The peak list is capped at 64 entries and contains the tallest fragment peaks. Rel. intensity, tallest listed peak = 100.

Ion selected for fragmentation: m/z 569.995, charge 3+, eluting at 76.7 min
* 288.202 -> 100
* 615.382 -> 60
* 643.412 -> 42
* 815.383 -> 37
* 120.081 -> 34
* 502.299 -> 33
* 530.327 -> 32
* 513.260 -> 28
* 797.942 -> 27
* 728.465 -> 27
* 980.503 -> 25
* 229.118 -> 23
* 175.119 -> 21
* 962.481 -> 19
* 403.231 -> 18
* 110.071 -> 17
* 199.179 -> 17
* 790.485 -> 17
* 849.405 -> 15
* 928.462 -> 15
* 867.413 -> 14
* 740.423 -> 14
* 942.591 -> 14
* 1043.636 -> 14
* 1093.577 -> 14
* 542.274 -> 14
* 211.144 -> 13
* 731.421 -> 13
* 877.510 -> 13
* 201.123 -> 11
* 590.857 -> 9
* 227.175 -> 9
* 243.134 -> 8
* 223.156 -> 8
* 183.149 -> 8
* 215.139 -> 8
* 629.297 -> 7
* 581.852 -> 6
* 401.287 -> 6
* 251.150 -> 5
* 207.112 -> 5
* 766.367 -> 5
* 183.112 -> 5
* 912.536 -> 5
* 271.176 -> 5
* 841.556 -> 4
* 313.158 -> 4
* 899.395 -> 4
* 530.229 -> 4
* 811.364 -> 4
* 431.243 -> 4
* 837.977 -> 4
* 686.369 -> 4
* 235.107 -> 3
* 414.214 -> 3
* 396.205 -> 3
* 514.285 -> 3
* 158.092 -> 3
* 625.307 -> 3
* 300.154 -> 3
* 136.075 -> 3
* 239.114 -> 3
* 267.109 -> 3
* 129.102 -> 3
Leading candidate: LDAVEHTTLIIVDLR, probability 99%
PTMs: none
Chemical formula: C76H130N20O24
Calculated mass: 1706.9567 Da
Intensity explained: 61%
Backbone bonds with an ion: 13 of 14
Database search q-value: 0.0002
Protein: Apolipophorins (apolpp, Q9V496)
Location: 2070-2084
Organism: Drosophila melanogaster
Interpreted peaks: {"H immonium": 110.071, "y1-NH3": 158.092, "y1": 175.119, "internal LI-CO": 199.179, "a2": 201.123, "internal TL": 215.139, "internal LI": 227.175, "b2": 229.118, "internal HT": 239.114, "internal EH": 267.109, "y2-NH3": 271.176, "y2": 288.202, "b3": 300.154, "y3": 403.231, "y4": 502.299, "y10-H2O++": 581.852, "y10++": 590.857, "y5": 615.382, "y6": 728.465, "y13-H2O++": 731.421, "y13++": 740.423, "b7": 766.367, "y14++": 797.942, "y7": 841.556, "b8-H2O": 849.405, "b8": 867.413, "y8": 942.591, "b9-H2O": 962.481, "b9": 980.503, "y9": 1043.636, "b10": 1093.577}

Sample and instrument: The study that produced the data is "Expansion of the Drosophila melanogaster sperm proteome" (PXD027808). Sample source (organism): Drosophila melanogaster. Recorded for this sample: strain: w1118; material: sperm from seminal vesicles; time: 7 days old; medium: cornmeal medium. Digestion: trypsin. Run on Q Exactive.